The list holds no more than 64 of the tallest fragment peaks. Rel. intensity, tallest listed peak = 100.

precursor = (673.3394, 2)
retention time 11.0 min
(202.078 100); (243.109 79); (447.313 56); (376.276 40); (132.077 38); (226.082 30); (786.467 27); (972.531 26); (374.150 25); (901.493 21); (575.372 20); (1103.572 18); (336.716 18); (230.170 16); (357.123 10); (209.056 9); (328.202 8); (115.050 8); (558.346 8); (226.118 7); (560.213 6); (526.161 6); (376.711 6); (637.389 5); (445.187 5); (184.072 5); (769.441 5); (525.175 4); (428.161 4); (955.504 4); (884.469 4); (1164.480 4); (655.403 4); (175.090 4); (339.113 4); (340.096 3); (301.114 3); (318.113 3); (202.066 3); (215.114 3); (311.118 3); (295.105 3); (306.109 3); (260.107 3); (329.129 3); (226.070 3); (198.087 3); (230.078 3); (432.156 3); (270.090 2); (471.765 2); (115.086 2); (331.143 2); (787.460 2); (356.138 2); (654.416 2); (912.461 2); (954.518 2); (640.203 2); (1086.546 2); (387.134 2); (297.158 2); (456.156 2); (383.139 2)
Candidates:
1) NQMADNPQAK(tmt) - very strong
Elemental formula: C52[13C]4H93N16[15N]O19S
Mass error: -1.2 ppm
Share of listed intensity explained: 63%
Bond coverage: 7 of 9
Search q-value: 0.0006
Source protein: Aminopeptidase N (EU348_04220, A0A411DJC4)
Protein positions: 784-793
Order not fixed by the main ion series: N1-Q2, N6-P7
Labelled peaks:
  215.11 a2
  226.08 b2-17
  226.12 int. PQ
  230.08 int. DN
  230.17 intact tag
  243.11 b2
  260.11 int. QM
  297.16 int. PQA
  301.11 int. ADN
  318.11 int. MAD
  331.14 int. QMA
  356.14 b3-18
  357.12 b3-17
  374.15 b3
  376.28 y1
  428.16 b4-17
  432.16 int. MADN
  445.19 b4
  447.31 y2
  558.35 y3-17
  560.21 b5
  575.37 y3
  654.42 y4-18
  655.40 y4-17
  769.44 y5-17
  786.47 y5
  884.47 y6-17
  901.49 y6
  954.52 y7-18
  955.50 y7-17
  972.53 y7
  1086.55 y8-17
  1103.57 y8

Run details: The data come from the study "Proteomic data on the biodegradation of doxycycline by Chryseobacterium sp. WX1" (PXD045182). The sample was sourced from Chryseobacterium sp. P567. Cells lysed in 8 M urea/1% SDS with sonication, BCA quantified, reduced, alkylated, digested; peptides TMT-labelled, pooled, fractionated by high-pH C18 UPLC; fractions analysed on Orbitrap Exploris 480. The sample: strain: WX1; material: cells; time: 24 h; medium: doxycycline degradation medium. Cleaved with trypsin. The spectra come from Orbitrap Exploris 480, and fragmentation was by HCD.